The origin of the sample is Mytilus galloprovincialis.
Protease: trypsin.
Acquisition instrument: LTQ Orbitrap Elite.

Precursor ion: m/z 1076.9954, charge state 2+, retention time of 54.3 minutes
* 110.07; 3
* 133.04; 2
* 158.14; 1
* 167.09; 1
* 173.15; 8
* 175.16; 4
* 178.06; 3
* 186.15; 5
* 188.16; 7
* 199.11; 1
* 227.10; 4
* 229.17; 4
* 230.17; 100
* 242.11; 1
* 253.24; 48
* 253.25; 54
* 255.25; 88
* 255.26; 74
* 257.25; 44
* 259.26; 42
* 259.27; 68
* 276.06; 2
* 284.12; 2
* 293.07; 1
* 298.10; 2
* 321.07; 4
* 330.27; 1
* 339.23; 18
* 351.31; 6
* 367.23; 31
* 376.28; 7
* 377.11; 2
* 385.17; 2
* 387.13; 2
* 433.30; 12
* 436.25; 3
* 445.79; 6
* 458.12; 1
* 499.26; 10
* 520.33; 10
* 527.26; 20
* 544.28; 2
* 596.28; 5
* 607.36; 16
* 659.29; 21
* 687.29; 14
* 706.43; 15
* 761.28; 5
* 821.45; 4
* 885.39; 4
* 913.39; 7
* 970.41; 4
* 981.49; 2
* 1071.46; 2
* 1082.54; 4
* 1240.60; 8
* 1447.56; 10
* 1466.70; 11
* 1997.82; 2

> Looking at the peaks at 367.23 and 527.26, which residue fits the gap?
Gap: 160.03 | Match: cysteine (C) with carbamidomethylation | Residue mass: 160.03

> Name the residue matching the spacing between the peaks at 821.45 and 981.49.
It works out to 160.04, which fits cysteine (C) with carbamidomethylation (residue mass 160.03).

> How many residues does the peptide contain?
Its length is 15 residues.

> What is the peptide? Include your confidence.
{"(+229.16)-HC(+57.02)C(+57.02)PEGTTC(+57.02)DVSSGK(+229.16)": 0.99}

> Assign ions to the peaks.
110.07: immonium H
133.04: immonium C(cam)
230.17: intact tag
284.12: int. PEG
339.23: a1
367.23: b1
376.28: y1
377.11: int. TC(+57.02)D
385.17: int. PEGT
387.13: int. C(+57.02)PE
433.30: y2
499.26: a2
520.33: y3
527.26: b2
607.36: y4
659.29: a3
687.29: b3
706.43: y5
821.45: y6
885.39: a5
913.39: b5
970.41: b6
981.49: y7
1071.46: b7
1082.54: y8
1240.60: y10
1447.56: b10
1466.70: y12

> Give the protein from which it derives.
Granulins domain-containing protein (MGAL_10B073416, A0A8B6EV71), residues 406 to 420 (shared; other genes: 3).

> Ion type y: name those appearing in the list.
y1, y2, y3, y4, y5, y6, y7, y8, y10 and y12.

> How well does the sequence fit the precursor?
Referenced to the computed m/z of 1076.9949, the error is +0.4 ppm.

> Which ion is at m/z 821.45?
You are looking at y6 at m/z 821.45, which corresponds to the last 6 residues (DVSSGK), charge 1+.